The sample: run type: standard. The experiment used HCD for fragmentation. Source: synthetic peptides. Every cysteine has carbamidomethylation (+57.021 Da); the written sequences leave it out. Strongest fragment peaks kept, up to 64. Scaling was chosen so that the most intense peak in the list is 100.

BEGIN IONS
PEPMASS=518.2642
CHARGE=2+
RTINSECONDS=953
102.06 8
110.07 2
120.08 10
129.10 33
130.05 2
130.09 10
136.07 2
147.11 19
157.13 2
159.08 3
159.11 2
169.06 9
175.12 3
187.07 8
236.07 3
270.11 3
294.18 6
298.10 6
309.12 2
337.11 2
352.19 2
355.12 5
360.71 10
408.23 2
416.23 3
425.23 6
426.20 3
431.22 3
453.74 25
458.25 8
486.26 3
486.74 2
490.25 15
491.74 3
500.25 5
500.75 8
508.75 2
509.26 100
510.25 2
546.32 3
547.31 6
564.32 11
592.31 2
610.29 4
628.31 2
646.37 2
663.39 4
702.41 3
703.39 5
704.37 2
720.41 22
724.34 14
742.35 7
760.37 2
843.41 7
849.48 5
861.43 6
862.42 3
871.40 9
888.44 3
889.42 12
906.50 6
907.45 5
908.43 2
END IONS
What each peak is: 147.11 = y1; 294.18 = y2; 408.23 = y3; 564.32 = y4; 663.39 = y5; 720.41 = y6; 360.71 = y6^2; 425.23 = y7^2; 453.74 = y8^2; 187.07 = b2; 628.31 = b6; 742.35 = b7; 889.42 = b8; 129.10 = y1-H2O; 130.09 = y1-NH3; 546.32 = y4-H2O; 547.31 = y4-NH3; 646.37 = y5-NH3; 703.39 = y6-NH3; 352.19 = y6-NH3^2; 416.23 = y7-H2O^2; 169.06 = b2-H2O; 298.10 = b3-H2O; 355.12 = b4-H2O; 610.29 = b6-H2O; 724.34 = b7-H2O; 871.40 = b8-H2O; 102.06 = a1; 159.08 = a2; 861.43 = a8; 509.26 = precursor-H2O^2; 120.08 = immonium F
Leading candidate: EGEGVRNFK, probability 99%
Modifications: none
Formula: C44H70N14O15
Monoisotopic mass: 1034.5145 Da
Mass error: -0.6 ppm
Measured neutral mass: 1034.514 Da